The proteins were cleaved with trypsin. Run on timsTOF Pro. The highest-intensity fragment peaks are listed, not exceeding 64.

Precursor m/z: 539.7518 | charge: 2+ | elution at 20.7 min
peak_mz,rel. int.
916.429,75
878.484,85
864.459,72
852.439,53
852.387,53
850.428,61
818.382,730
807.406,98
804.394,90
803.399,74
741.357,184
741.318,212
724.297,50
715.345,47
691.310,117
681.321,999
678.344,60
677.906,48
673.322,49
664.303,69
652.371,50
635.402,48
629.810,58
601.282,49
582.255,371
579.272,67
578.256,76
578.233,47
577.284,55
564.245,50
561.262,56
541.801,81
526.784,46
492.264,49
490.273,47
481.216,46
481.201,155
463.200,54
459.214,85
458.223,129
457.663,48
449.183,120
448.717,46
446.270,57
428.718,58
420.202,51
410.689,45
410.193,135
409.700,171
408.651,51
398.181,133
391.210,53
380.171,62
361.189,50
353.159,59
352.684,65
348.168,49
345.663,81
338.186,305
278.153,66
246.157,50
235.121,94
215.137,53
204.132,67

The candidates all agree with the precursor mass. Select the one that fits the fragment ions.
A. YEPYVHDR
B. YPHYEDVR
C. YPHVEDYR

Which one? C, YPHVEDYR. Matched b and y ion counts: 1 for A, 5 for B and 8 for C.

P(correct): 0.99
Ions assigned:
235.12	internal-PH
338.19	y(2)
380.17	b(3)-H2O
398.18	b(3)
409.70	y(6)^2
458.22	y(7)^2
564.25	y(4)-H2O
578.26	internal-PHVED
582.26	y(4)
664.30	y(5)-NH3
681.32	y(5)
741.32	b(6)
818.38	y(6)